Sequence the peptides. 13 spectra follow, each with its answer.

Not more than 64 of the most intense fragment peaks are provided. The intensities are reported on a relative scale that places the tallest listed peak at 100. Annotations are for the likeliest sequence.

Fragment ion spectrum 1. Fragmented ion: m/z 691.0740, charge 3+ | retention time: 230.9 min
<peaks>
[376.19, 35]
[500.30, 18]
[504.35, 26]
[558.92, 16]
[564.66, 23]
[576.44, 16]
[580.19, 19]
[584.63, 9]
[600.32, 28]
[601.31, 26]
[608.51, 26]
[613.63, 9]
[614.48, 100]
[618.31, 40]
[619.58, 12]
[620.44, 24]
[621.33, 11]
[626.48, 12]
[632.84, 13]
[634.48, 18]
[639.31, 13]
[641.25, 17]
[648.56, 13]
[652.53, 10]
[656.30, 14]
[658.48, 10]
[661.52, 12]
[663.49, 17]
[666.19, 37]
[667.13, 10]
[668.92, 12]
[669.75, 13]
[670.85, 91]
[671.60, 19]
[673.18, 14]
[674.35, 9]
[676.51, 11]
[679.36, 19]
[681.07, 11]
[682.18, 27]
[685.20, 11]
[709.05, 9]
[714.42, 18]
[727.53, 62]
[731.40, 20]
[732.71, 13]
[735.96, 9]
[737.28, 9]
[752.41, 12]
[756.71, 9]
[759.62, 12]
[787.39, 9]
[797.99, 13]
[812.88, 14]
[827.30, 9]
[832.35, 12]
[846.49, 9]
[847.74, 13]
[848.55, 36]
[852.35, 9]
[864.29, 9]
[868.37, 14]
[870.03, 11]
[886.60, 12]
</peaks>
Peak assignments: 376.19 [y1]; 500.30 [b8^2]; 504.35 [y2]; 614.48 [b10^2]; 618.31 [y3]; 670.85 [b11^2]; 727.53 [b12^2]; 731.40 [y4]; 787.39 [b6]; 848.55 [b14^2]
Putative peptide: (tmt)-VADGSQVLEVLLNQK(tmt)
Probability correct: 0.90
Other candidates: none
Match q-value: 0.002
Neutral mass: 2070.200 Da

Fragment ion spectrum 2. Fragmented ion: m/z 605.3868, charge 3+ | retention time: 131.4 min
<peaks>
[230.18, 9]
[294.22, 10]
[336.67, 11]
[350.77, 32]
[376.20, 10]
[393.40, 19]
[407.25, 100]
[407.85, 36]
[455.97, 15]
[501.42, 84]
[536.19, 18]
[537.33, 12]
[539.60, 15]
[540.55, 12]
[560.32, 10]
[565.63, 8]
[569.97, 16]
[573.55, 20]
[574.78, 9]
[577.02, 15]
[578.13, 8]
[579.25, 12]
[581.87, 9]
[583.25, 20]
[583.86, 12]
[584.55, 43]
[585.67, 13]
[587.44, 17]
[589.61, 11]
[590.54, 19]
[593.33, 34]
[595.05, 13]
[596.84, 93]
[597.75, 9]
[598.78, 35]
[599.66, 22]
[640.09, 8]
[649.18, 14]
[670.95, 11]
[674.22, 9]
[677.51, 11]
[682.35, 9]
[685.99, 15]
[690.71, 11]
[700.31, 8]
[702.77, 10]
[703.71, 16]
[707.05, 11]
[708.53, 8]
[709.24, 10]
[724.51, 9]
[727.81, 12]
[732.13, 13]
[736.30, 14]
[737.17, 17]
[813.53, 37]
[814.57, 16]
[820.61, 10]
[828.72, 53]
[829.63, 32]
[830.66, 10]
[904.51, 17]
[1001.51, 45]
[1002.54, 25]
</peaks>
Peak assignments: 294.22 [b1^2]; 350.77 [b2^2]; 376.20 [y1]; 407.25 [b3^2]; 455.97 [b4^2]; 501.42 [y7^2]; 536.19 [y2]; 583.25 [b7^2]; 587.44 [b1]; 640.09 [b8^2]; 736.30 [y4]; 813.53 [b3]; 814.57 [b3 M+1]; 904.51 [y6]; 1001.51 [y7]; 1002.54 [y7 M+1]
Putative peptide: (tmt)-K(tmt)ILPPASLC(cam)K(tmt)
Probability correct: 0.99
Other candidates: none
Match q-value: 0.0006
Protein match: Pituitary tumor-transforming gene 1 protein-interacting protein (Pttg1ip, Q6P767)
Neutral mass: 1813.139 Da

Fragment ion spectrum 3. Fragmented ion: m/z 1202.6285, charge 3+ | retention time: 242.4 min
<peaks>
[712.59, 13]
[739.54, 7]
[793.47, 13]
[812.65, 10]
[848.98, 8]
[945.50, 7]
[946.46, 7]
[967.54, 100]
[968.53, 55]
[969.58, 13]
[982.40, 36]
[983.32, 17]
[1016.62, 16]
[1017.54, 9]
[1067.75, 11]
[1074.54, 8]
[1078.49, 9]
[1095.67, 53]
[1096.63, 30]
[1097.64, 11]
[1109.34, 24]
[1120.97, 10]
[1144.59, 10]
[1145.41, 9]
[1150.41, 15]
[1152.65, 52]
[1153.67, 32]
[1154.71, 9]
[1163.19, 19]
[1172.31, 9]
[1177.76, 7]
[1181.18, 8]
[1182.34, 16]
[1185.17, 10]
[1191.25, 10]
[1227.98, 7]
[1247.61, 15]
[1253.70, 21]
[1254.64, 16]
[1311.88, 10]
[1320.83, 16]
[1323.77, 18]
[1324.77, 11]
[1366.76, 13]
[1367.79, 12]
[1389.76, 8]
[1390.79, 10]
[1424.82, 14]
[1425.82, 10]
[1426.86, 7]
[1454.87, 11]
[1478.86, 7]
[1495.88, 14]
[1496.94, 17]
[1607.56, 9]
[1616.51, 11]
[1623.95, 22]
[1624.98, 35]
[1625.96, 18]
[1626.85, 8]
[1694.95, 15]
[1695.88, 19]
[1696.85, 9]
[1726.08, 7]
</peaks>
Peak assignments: 712.59 [b5]; 848.98 [y13^2]; 946.46 [b19-H2O^2]; 967.54 [y6]; 968.53 [y6 M+1]; 982.40 [b20-H2O^2 or b8]; 1095.67 [b9 or y7]; 1152.65 [y8]; 1153.67 [y8 M+1]; 1227.98 [b24^2]; 1253.70 [y9]; 1254.64 [y9 M+1]; 1323.77 [b11]; 1324.77 [b11 M+1]; 1366.76 [y10]; 1367.79 [y10 M+1]; 1424.82 [b12]; 1425.82 [b12 M+1]; 1478.86 [b13-NH3]; 1495.88 [b13]; 1623.95 [b15]; 1694.95 [b16]; 1695.88 [b16 M+1]
Putative peptide: (tmt)-SNPAIQAAIDLTAGAAGGTAC(cam)VLTGQPFDTMK(tmt)
Probability correct: 0.90
Other candidates: none
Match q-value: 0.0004
Protein match: Mitochondrial ornithine transporter 1 (Slc25a15, A0A0G2K309)
Neutral mass: 3604.864 Da

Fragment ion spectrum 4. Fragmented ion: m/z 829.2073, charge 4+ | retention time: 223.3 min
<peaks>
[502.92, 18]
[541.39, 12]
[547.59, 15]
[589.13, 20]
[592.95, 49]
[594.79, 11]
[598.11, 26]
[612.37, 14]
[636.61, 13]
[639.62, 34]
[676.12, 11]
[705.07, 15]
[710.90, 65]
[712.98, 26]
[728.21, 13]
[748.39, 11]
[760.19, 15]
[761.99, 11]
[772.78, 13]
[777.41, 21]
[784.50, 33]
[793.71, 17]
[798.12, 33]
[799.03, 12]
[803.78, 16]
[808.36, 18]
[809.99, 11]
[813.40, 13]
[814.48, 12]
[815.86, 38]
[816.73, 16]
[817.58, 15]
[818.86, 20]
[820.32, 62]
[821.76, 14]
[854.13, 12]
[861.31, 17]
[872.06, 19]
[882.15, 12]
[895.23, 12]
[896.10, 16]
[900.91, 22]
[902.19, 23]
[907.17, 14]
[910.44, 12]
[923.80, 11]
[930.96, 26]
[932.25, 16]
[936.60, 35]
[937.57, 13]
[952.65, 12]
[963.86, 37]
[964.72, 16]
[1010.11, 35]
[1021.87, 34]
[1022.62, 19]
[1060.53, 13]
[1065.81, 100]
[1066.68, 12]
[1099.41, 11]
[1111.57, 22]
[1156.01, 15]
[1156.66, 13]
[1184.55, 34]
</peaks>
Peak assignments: 592.95 [y11^2]; 612.37 [b4]; 728.21 [y6]; 936.60 [y15^2]; 1010.11 [y16^2]; 1021.87 [b15^2]; 1022.62 [b8]; 1060.53 [y17^2]; 1065.81 [b16^2]; 1184.55 [y11]
Putative peptide: (tmt)-AVVLPISLATTFK(tmt)QDSPGQSSGFVYSR
Probability correct: 0.90
Other candidates: none
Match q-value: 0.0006
Protein match: Cystathionine gamma-lyase (Cth, P18757)
Neutral mass: 3312.800 Da

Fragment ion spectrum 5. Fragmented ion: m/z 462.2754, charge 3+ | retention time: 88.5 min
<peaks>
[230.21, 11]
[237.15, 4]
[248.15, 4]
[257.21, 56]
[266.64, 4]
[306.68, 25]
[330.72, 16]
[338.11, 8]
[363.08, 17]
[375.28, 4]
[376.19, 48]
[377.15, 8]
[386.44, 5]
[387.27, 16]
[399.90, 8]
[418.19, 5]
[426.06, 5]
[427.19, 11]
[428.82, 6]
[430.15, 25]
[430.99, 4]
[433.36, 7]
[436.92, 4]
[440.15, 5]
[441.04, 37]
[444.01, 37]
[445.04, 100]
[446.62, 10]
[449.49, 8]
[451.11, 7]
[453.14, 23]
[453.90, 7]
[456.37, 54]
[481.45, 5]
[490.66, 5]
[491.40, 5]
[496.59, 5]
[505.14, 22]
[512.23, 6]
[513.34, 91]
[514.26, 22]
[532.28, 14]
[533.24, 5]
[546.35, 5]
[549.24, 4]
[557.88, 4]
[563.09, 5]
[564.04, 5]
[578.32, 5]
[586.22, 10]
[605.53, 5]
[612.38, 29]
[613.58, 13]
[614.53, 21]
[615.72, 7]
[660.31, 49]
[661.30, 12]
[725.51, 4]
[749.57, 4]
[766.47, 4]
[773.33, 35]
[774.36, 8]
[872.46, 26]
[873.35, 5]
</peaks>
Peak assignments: 257.21 [y2^2]; 306.68 [y3^2]; 330.72 [b4^2]; 363.08 [y4^2]; 376.19 [y1]; 377.15 [y1 M+1]; 387.27 [b5^2]; 427.19 [y5^2]; 456.37 [p-H2O^3]; 505.14 [b7^2]; 513.34 [y2]; 532.28 [b3]; 533.24 [b3 M+1]; 612.38 [y3]; 660.31 [b4]; 661.30 [b4 M+1]; 725.51 [y4]; 773.33 [b5]; 774.36 [b5 M+1]; 872.46 [b6]; 873.35 [b6 M+1]
Putative peptide: (tmt)-AC(cam)AQIVHK(tmt)
Probability correct: 0.98
Other candidates: none
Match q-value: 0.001
Protein match: Cystathionine gamma-lyase (Cth, P18757)
Neutral mass: 1383.804 Da

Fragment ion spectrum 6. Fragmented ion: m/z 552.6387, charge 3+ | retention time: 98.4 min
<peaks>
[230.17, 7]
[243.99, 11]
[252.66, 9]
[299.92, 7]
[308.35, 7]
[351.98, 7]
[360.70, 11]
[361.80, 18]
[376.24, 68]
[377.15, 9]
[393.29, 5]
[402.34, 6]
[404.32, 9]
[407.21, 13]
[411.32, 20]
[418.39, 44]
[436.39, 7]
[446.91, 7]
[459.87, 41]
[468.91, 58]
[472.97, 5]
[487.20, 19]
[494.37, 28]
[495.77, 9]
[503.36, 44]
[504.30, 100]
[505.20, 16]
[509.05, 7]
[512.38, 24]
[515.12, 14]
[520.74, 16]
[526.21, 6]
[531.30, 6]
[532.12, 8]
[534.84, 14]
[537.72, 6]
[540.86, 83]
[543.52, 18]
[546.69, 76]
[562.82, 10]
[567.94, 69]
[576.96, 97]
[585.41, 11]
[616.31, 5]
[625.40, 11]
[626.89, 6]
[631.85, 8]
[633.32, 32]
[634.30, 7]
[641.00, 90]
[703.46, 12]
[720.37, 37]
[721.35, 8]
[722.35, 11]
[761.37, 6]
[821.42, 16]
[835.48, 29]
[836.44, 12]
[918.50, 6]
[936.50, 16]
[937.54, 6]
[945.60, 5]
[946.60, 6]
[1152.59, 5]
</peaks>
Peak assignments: 252.66 [y2^2]; 360.70 [y4^2]; 361.80 [b6^2]; 376.24 [y1]; 377.15 [y1 M+1]; 407.21 [b3]; 411.32 [y5^2]; 418.39 [b7^2]; 459.87 [b8-H2O^2]; 468.91 [b8^2]; 487.20 [y2-NH3]; 494.37 [y7-H2O^2]; 503.36 [y7^2]; 504.30 [y2]; 505.20 [y2 M+1]; 512.38 [b9^2]; 515.12 [y11^3]; 546.69 [p-H2O^3]; 567.94 [b10-H2O^2]; 576.96 [b10^2]; 625.40 [y9^2]; 631.85 [b11-H2O^2]; 633.32 [y3]; 641.00 [b11^2]; 703.46 [y10^2]; 720.37 [y4]; 721.35 [y4 M+1]; 722.35 [b6]; 821.42 [y5]; 835.48 [b7]; 836.44 [b7 M+1]; 918.50 [b8-H2O]; 936.50 [b8]; 937.54 [b8 M+1]; 1152.59 [b10]
Putative peptide: (ac)-AHRFPALTSEQK(tmt)
Probability correct: 0.99
Other candidates: none
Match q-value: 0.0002
Protein match: Fructose-bisphosphate aldolase B (Aldob, P00884)
Neutral mass: 1654.894 Da

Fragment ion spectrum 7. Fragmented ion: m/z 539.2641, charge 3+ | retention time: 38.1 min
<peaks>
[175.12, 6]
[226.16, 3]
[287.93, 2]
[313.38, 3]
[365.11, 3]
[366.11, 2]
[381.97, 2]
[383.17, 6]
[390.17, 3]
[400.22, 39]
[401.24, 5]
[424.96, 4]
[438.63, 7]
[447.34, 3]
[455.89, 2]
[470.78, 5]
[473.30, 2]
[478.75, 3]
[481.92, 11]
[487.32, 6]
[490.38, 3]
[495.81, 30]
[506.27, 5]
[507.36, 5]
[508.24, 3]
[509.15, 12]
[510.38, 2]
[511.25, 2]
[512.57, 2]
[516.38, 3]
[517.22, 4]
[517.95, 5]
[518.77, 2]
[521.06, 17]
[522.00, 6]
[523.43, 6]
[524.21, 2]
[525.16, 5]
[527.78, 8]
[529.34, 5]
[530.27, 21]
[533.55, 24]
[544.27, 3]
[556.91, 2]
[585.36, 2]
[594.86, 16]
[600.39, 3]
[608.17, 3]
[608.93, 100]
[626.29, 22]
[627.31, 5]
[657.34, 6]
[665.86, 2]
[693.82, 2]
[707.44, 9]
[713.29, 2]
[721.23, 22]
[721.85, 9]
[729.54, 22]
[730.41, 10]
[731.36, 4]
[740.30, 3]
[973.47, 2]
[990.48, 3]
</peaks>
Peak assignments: 175.12 [y1]; 383.17 [y3-NH3]; 400.22 [y3]; 401.24 [y3 M+1]; 473.30 [b2]; 495.81 [b6^2]; 529.34 [y4]; 533.55 [p-H2O^3]; 544.27 [b7^2]; 608.93 [b8^2]; 626.29 [y5]; 627.31 [y5 M+1]; 657.34 [b9^2]; 721.23 [b10^2]; 740.30 [y6]; 990.48 [b6]
Putative peptide: (tmt)-SREC(cam)NNPEPQR
Probability correct: 0.99
Other candidates: none
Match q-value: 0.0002
Protein match: Complement component C6 (C6, Q811M5)
Neutral mass: 1614.770 Da

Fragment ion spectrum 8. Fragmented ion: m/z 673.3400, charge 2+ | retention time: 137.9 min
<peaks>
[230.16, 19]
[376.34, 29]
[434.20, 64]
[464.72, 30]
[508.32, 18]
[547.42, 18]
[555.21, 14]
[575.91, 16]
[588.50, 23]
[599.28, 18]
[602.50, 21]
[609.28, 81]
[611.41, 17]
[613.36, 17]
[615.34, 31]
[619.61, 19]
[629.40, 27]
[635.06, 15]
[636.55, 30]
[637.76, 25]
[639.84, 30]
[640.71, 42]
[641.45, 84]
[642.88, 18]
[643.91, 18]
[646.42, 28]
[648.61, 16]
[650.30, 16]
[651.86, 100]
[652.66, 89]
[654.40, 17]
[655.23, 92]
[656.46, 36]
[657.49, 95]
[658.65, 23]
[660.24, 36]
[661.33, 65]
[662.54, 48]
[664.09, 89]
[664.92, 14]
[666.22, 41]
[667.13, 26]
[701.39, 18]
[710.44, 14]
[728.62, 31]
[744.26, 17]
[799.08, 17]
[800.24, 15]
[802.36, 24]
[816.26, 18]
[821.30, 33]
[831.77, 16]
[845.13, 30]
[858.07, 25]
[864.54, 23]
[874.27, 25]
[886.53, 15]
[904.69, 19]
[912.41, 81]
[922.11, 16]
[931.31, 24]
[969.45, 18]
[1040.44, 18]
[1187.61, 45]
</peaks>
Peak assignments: 434.20 [y3 or b2]; 547.42 [b3]; 664.09 [p-H2O^2]; 710.44 [b4]; 912.41 [y7]; 969.45 [y8]; 1040.44 [b7]
Putative peptide: (tmt)-FGLYSDQMR
Probability correct: 0.90
Other candidates: none
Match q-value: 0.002
Protein match: Apolipoprotein A-I (Apoa1, P04639)
Neutral mass: 1344.665 Da

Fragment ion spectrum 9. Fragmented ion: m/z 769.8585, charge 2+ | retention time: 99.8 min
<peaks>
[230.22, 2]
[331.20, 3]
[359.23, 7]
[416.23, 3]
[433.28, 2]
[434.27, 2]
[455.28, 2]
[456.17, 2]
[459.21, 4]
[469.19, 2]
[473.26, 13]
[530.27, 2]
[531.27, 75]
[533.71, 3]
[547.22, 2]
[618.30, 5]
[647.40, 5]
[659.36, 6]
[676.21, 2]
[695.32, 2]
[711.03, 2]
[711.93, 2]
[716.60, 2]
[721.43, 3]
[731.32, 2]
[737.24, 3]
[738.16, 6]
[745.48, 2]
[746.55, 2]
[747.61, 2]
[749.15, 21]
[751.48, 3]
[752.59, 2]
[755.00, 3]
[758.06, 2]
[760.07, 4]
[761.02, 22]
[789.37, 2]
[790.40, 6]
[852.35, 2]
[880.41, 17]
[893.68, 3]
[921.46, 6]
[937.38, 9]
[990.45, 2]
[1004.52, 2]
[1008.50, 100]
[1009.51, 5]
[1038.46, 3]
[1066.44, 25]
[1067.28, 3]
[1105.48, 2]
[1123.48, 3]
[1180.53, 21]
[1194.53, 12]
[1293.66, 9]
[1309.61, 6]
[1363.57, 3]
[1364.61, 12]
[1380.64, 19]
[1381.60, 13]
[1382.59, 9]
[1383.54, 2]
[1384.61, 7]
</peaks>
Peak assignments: 331.20 [a1]; 359.23 [b1]; 416.23 [b2]; 455.28 [y4-H2O]; 473.26 [y4]; 531.27 [b3]; 618.30 [b4]; 659.36 [y6]; 721.43 [a5]; 731.32 [b5-H2O]; 749.15 [b5]; 761.02 [p-H2O^2]; 790.40 [y7]; 880.41 [b6]; 921.46 [y8]; 937.38 [b7]; 990.45 [y9-H2O]; 1008.50 [y9]; 1009.51 [y9 M+1]; 1038.46 [a8]; 1066.44 [b8]; 1067.28 [b8 M+1]; 1105.48 [y10-H2O]; 1123.48 [y10]; 1180.53 [y11]; 1194.53 [b9]; 1293.66 [b10]; 1364.61 [b11]
Putative peptide: (tmt)-EGDSMMGEQVAR
Probability correct: 0.99
Other candidates: none
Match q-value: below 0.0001
Protein match: Prostaglandin reductase 1 (Ptgr1, P97584)
Neutral mass: 1537.702 Da

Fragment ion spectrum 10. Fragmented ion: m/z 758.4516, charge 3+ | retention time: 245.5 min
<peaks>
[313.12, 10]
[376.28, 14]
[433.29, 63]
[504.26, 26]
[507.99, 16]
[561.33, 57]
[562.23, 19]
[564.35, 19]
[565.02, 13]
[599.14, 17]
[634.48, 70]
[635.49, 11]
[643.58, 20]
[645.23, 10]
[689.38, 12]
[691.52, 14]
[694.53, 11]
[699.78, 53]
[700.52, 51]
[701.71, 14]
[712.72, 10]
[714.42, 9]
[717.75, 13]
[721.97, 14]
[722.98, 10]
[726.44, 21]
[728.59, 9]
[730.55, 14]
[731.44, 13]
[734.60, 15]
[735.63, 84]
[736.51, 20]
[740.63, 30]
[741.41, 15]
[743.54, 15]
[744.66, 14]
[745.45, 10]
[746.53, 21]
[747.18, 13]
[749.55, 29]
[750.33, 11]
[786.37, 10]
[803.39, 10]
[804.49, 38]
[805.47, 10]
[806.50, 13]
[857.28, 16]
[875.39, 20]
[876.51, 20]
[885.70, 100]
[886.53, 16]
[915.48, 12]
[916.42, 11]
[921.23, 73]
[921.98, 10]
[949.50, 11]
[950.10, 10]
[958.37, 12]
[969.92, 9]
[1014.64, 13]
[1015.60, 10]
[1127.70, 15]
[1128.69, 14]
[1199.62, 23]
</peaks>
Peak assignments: 376.28 [y1]; 433.29 [y2]; 504.26 [y3]; 561.33 [y4]; 562.23 [y4 M+1]; 564.35 [b9^2]; 634.48 [b11-H2O^2]; 643.58 [b11^2]; 689.38 [y5]; 699.78 [b12^2]; 735.63 [b13^2]; 786.37 [y6-H2O]; 804.49 [y6]; 805.47 [y6 M+1]; 875.39 [y7]; 885.70 [b16^2]; 915.48 [b7]; 921.23 [b17^2]; 949.50 [b18^2]; 1014.64 [b8]; 1015.60 [b8 M+1]; 1127.70 [b9]
Putative peptide: (tmt)-SLTTLGLVISALADQGAGK(tmt)
Probability correct: 0.99
Other candidates: none
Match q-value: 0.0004
Protein match: Kinesin family member 13B (Kif13b, A0ABK0LK29)
Neutral mass: 2272.333 Da

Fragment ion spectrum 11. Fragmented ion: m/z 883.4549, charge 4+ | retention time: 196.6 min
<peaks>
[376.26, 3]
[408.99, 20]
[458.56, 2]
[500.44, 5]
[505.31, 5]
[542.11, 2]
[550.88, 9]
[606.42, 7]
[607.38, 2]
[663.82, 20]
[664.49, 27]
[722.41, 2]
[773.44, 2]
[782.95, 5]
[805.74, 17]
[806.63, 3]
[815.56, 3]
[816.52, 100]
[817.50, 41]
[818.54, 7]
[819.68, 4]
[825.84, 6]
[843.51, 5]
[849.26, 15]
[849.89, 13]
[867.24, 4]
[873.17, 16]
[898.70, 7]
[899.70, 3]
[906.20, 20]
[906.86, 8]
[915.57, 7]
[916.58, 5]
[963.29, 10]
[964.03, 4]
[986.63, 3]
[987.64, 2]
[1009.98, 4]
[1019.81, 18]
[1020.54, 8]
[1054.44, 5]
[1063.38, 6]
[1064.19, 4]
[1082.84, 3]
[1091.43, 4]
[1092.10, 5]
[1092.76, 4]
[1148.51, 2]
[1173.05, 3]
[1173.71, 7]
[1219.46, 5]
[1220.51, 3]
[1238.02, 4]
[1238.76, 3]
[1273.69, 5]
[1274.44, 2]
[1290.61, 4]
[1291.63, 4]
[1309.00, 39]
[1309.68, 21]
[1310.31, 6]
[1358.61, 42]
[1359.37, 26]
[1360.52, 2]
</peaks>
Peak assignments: 376.26 [y1]; 408.99 [y5^2]; 505.31 [y2]; 550.88 [b7^2]; 606.42 [y3]; 607.38 [y3 M+1]; 663.82 [b9^2]; 805.74 [b12^2]; 816.52 [y5]; 817.50 [y5 M+1]; 915.57 [y6]; 916.58 [y6 M+1]; 963.29 [b14^2]; 986.63 [y7]; 987.64 [y7 M+1]; 1019.81 [b15^2]; 1173.05 [b18^2]; 1309.00 [b21^2]; 1309.68 [b9-NH3]; 1358.61 [b22^2]
Putative peptide: (tmt)-YQHVIETPEPGEWELSGYEAAVPITEK(tmt)
Probability correct: 0.99
Other candidates: none
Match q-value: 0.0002
Protein match: Glucokinase regulatory protein (Gckr, Q07071)
Neutral mass: 3529.790 Da

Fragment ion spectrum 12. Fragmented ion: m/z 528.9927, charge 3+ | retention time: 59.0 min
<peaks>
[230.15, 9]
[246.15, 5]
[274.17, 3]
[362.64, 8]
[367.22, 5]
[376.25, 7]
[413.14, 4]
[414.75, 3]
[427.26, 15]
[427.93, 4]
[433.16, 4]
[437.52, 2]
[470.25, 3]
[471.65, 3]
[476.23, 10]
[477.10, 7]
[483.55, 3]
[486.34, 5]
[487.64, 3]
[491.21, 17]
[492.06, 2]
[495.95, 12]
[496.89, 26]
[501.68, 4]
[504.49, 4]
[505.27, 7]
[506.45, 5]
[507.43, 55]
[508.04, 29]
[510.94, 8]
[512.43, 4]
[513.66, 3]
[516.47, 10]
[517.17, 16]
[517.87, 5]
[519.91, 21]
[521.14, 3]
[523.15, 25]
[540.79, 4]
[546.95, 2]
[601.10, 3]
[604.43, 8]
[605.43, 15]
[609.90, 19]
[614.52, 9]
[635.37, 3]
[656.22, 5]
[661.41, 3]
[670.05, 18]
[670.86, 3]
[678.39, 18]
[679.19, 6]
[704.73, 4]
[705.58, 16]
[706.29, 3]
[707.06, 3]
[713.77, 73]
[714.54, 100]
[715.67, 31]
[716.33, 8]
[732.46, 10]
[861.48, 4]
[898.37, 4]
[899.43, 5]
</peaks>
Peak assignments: 362.64 [b2^2]; 367.22 [b1]; 376.25 [y1]; 427.26 [b3^2]; 491.21 [b4^2]; 505.27 [y2]; 523.15 [p-H2O^3]; 540.79 [b5^2]; 604.43 [y3]; 605.43 [b6^2]; 609.90 [y6^2]; 732.46 [y4]; 861.48 [y5]
Putative peptide: (tmt)-HK(tmt)EQVEK(tmt)
Probability correct: 0.99
Other candidates: none
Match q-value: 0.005
Protein match: ELKS/Rab6-interacting/CAST family member 1 (Erc1, Q811U3)
Neutral mass: 1583.956 Da

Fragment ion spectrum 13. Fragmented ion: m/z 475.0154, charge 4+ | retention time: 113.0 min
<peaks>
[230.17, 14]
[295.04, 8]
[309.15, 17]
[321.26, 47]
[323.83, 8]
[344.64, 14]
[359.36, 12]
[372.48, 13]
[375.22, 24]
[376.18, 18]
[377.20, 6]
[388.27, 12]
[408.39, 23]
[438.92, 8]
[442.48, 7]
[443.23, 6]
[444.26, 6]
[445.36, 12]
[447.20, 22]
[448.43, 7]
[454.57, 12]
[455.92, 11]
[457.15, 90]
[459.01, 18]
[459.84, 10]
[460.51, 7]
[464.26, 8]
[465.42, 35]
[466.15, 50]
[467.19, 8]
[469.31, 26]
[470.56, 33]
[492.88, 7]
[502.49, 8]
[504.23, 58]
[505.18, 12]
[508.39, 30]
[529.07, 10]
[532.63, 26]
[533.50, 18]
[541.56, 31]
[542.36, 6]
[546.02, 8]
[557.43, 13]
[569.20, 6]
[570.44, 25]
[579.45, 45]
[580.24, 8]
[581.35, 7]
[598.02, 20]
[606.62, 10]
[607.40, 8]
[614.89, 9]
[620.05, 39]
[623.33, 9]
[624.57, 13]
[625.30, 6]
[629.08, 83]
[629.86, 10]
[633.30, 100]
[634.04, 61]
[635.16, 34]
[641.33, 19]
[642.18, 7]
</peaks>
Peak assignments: 321.26 [y5^2]; 375.22 [y3]; 408.39 [b5^2]; 457.15 [y8^2]; 470.56 [p-H2O^4]; 504.23 [y4]; 505.18 [y4 M+1]; 529.07 [b8^2]; 541.56 [y10^2]; 579.45 [b9^2]; 623.33 [y5-H2O]; 629.08 [b10^2]; 641.33 [y5]; 642.18 [y5 M+1]
Putative peptide: (tmt)-SLRNDIGATVHELSR
Probability correct: 0.95
Other candidates: none
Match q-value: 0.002
Protein match: Phenylalanine-4-hydroxylase (Pah, P04176)
Neutral mass: 1896.032 Da

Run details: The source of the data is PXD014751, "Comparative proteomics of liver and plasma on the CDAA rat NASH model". The sample derives from Rattus norvegicus. The sample: strain: Han Wistar (RjHan:WI); time: 12 weeks on diet; diet: CDAA and CSAA animals mixed in one TMT plex. Cleavage enzyme: trypsin. Tandem mass spectra were obtained on Orbitrap Fusion Lumos by means of CID fragmentation. Low-resolution MS/MS; allow 0.5 m/z on fragment masses.